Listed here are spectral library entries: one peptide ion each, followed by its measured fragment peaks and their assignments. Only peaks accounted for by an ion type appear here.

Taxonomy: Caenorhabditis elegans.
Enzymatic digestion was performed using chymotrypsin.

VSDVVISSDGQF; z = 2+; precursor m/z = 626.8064
'120.081': 330 immonium F
'157.061': 39 int(SS-H2O)
'159.113': 64 a2
'166.086': 356 y1
'171.149': 55 int(VV-CO)
'173.056': 80 int(DG)
'173.129': 40 int(IS-CO)
'175.072': 89 int(SS)
'185.165': 85 int(VI-CO)
'186.088': 180 int(GQ)
'199.144': 129 int(VV)
'201.124': 71 int(IS)
'203.067': 99 int(SD)
'213.160': 136 int(VI)
'215.103': 78 int(DV)
'272.088': 107 int(SSD-H2O)
'274.140': 46 a3
'276.135': 144 y2-H2O
'277.118': 357 y2-NH3
'284.125': 235 b3-H2O
'290.099': 103 int(SSD)
'294.145': 57 y2
'301.115': 168 int(DGQ)
'302.135': 999 b3
'312.228': 42 int(VVI)
'314.171': 111 int(DVV)
'334.140': 161 y3-NH3
'373.209': 457 a4
'383.193': 83 b4-H2O
'388.147': 82 int(SDGQ)
'401.203': 939 b4
'427.256': 42 int(DVVI)
'449.167': 73 y4-NH3
'472.277': 136 a5
'482.261': 65 b5-H2O
'500.272': 273 b5
'613.356': 53 b6
'640.257': 55 y6
Certainty: secure, 99%

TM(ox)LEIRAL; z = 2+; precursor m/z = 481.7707
'185.092': 158 b2-CH4SO
'203.139': 16 y2
'215.139': 32 int(LE-CO)
'231.080': 49 b2-H2O
'243.134': 55 int(LE)
'249.091': 217 b2
'298.177': 23 b3-CH4SO
'359.241': 99 y3
'362.175': 24 b3
'472.325': 456 y4
'512.320': 68 int(LEIR)
'583.357': 67 y5-H2O
'601.368': 479 y5
'697.426': 19 y6-NH3
'714.452': 999 y6
'797.488': 129 y7-CH4SO
'861.487': 33 y7
Certainty: secure, 99%

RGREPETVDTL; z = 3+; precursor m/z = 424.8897
'132.102': 145 y1
'173.128': 27 int(TV-CO)
'199.108': 13 int(EP-CO)
'201.124': 20 int(TV)
'209.092': 18 int(EP-H2O)
'215.139': 22 y2-H2O
'227.103': 27 int(EP)
'233.150': 50 y2
'316.151': 15 int(TVD)
'328.151': 16 int(PET)
'330.166': 13 y3-H2O
'353.205': 13 b3-NH3
'370.231': 47 b3
'471.279': 43 a4
'482.248': 96 b4-NH3
'499.274': 31 b4
'511.756': 27 b9-H2O++
'542.247': 21 int(PETVD)
'579.301': 16 b5-NH3
'596.327': 12 b5
'697.375': 81 a6
'708.344': 107 b6-NH3
'725.371': 166 b6
'798.423': 135 a7
'808.408': 93 b7-H2O
'809.393': 63 b7-NH3
'826.418': 212 b7
'897.493': 187 a8
'925.490': 105 b8
'1023.491': 96 b9-NH3
'1040.515': 999 b9
'1113.567': 66 a10
'1123.551': 73 b10-H2O
'1141.563': 28 b10
Certainty: secure, 99%

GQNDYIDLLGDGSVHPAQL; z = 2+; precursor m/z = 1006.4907
'169.061': 217 b2-NH3
'169.097': 361 int(PA)
'186.088': 395 b2
'230.078': 185 int(ND)
'235.120': 225 int(HP)
'243.135': 297 y2-NH3
'297.156': 155 int(PAQ)
'393.143': 249 int(NDY)
'398.131': 236 b4-NH3
'411.224': 254 y4-NH3
'415.157': 261 b4
'428.251': 492 y4
'565.312': 367 y5
'578.220': 238 b5
'751.413': 176 y7
'808.435': 326 y8
'980.482': 999 y10
'1093.568': 658 y11
'1206.645': 245 y12
'1321.677': 711 y13
'1434.762': 281 y14
Certainty: secure, 99%